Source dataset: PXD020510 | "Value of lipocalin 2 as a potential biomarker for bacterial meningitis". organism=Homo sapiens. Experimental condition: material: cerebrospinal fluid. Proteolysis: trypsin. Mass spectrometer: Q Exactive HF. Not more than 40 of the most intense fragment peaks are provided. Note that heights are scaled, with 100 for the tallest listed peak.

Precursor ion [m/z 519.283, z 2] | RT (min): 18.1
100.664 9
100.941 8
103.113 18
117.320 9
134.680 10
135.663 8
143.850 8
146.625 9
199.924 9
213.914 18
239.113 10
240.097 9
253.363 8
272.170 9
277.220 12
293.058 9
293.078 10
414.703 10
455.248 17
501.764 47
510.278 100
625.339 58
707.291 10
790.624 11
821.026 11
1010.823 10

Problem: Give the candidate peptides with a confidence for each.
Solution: GARQPQQPR
Conf.: 0.90

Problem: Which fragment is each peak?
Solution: 272.170 y2+ | 455.248 y7++ | 510.278 b5+ | 625.339 y5+

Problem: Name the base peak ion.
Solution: Identity of m/z 510.278: b5+ - the first 5 residues (GARQP), charge 1+.